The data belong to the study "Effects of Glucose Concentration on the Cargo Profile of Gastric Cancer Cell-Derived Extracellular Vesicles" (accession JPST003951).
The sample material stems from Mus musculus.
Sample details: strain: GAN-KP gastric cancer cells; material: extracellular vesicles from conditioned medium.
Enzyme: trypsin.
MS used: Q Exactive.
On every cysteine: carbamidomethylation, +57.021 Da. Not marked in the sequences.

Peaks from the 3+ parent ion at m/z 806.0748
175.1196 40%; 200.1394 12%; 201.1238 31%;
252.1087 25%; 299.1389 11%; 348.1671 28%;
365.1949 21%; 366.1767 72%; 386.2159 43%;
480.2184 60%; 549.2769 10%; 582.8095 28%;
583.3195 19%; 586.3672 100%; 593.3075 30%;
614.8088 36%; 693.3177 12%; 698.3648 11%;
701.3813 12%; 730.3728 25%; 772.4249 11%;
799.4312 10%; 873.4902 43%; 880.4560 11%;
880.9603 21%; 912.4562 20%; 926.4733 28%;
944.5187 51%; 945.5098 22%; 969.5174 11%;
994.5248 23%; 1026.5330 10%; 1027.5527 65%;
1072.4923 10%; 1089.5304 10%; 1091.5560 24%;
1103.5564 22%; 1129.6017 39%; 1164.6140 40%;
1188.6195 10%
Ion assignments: 175.1196 (y1); 201.1238 (a2); 252.1087 (HN internal); 348.1671 (b3-H2O); 365.1949 (IHN internal); 366.1767 (b3); 480.2184 (b4); 582.8095 (y11-CH4SO(2+)); 586.3672 (y5); 593.3075 (b5); 614.8088 (y11(2+)); 701.3813 (y6); 772.4249 (y7); 873.4902 (y8); 880.4560 (y16-CH4SO(2+)); 880.9603 (y16-CH4SO(2+) isotope); 912.4562 (y16(2+)); 926.4733 (b8); 944.5187 (y9); 1027.5527 (y10-CH4SO); 1072.4923 (b9-NH3); 1089.5304 (b9); 1091.5560 (y10); 1164.6140 (y11-CH4SO); 1188.6195 (b10)
Assignment: DIHNIYGLYVHM(+15.99)ATADGLIQR
Assignment confidence: secure, 99%
Next best: -
Monoisotopic mass: 2415.2005 Da
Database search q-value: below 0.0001
Species: Mus musculus
Observed mass: 2415.203 Da
Order taken from the database: D1-H3, Y6-L8, G17-Q20